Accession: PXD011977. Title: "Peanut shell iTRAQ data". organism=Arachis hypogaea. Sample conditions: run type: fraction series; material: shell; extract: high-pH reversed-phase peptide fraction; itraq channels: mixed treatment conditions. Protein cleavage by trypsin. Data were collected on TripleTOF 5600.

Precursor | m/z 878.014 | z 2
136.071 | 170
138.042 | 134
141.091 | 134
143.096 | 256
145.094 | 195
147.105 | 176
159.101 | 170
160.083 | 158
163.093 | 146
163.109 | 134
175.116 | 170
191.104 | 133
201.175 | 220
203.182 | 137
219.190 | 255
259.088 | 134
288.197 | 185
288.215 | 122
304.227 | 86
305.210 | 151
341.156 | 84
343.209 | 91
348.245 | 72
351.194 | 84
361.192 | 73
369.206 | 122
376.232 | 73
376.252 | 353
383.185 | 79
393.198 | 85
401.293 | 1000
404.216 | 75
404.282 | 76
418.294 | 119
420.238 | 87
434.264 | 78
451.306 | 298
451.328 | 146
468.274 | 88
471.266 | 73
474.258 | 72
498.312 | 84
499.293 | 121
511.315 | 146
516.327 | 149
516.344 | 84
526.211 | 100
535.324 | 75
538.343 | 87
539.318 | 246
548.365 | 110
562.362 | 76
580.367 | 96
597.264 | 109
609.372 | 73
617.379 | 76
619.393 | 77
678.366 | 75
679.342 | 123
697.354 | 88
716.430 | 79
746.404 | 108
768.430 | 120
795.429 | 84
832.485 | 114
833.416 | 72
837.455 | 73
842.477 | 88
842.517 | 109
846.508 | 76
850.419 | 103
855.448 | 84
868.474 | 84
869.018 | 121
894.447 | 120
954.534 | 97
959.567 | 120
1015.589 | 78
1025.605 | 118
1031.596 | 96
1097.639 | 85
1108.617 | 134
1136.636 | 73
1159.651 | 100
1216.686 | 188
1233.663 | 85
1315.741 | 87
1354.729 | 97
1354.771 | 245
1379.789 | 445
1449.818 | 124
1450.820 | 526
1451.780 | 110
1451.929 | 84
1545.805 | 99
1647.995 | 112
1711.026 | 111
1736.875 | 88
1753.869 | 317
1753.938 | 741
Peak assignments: 175.116 = y1 +R, 401.293 = y3 +LL, 516.327 = y4 +N[Deamidated], 1216.686 = y11, 1379.789 = y12 +Y, 376.252 = b1 +[iTRAQ8plex]-A, 539.318 = b2 +Y, 768.430 = b4 +TQ, 855.448 = b5 +S, 954.534 = b6 +V, 1354.729 = b10, 499.293 = y4-NH3, 1097.639 = y10-H2O, 837.455 = b5-H2O, 1108.617 = b8-H2O, 1449.818 = b11-H2O, 511.315 = a2, 869.018 = precursor-H2O^2
Rank 1: [iTRAQ8plex]-AYTQSVATLN[Deamidated]LLR
ID confidence: 0.99
Competing matches: none
Modifications: an iTRAQ 8-plex tag on the N-terminus and deamidation on N10
Formula: C71[13C]7H131N20[15N]O24
Calculated monoisotopic mass: 1753.9881 Da
Intensity explained: 26%
Bond coverage: 8 of 12
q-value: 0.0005